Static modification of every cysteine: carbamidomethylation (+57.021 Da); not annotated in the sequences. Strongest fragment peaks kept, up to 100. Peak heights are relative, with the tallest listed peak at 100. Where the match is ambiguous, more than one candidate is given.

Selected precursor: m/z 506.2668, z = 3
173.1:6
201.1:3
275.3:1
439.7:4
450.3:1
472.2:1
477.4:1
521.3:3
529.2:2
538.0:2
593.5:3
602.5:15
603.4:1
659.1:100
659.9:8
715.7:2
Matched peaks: 173.1 [a2] | 201.1 [b2] | 275.3 [y2] | 439.7 [y11 3+] | 538.0 [y9 2+] | 593.5 [y10-H2O 2+] | 602.5 [y10 2+] | 659.1 [y11 2+]
Match: SLLEQAEENIDKK
Posterior probability: 90%
Mods: none; Elemental formula: C64H109N17O25; Calculated mass: 1515.7781 Da; Share of listed intensity explained: 88%; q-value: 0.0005; From protein: Signal recognition particle protein (ffh, Q601Z1); Protein positions: 300-312; Species: Mesomycoplasma hyopneumoniae

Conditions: Species in the dataset: Mesomycoplasma hyopneumoniae 232 and Mycoplasma feriruminatoris. Conditions of this sample: strain: 232; material: cells; medium: Hayflick medium without glucose with 0.5% sodium pyruvate; time: 48 h growth. The proteins had been digested by trypsin. The mass spectrometer used was LTQ Orbitrap Velos, with CID as the fragmentation method. The fragment scans are low resolution (about ±0.5 m/z).